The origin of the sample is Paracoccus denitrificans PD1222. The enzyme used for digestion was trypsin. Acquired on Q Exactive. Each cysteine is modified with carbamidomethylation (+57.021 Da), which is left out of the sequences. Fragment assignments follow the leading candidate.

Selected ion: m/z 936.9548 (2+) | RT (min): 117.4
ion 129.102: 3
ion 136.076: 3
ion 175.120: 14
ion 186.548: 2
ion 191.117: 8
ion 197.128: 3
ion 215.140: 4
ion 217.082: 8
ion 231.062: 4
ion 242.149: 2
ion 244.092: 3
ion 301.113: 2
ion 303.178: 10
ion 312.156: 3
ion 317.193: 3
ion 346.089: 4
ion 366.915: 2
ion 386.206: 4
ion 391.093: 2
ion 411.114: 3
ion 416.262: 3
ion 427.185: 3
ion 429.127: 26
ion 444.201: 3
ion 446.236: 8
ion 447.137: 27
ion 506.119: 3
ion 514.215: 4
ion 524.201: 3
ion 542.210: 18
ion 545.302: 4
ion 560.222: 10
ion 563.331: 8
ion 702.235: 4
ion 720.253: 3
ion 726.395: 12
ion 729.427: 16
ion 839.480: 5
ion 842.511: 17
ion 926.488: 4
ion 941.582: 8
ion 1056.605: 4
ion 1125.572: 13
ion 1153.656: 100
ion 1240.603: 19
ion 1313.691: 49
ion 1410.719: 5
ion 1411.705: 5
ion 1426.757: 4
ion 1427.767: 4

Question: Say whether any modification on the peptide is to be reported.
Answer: No, nothing to report.

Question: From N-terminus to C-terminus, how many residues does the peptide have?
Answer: It has 17 residues.

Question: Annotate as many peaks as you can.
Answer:
- 175.120: y1
- 317.193: y3
- 446.236: y4
- 545.302: y5
- 729.427: y7
- 842.511: y8
- 941.582: y9
- 1056.605: y10
- 1153.656: y11
- 1313.691: y12
- 231.062: b2
- 346.089: b3
- 447.137: b4
- 560.222: b5
- 720.253: b6
- 429.127: b4-H2O
- 542.210: b5-H2O
- 702.235: b6-H2O
- 197.128: int(TL-H2O)
- 215.140: int(TL)
- 217.082: int(DT)
- 312.156: int(PDV)

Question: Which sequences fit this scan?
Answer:
- DDDTLCPDVIALVEAAR (99%)

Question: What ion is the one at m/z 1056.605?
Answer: Assignment for m/z 1056.605: y10, i.e. the last 10 residues (DVIALVEAAR), charge 1+.

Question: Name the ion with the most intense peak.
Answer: The ion y11 gives the peak at m/z 1153.656; it corresponds to the last 11 residues (PDVIALVEAAR), charge 1+.

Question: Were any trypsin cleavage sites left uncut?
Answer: None were missed.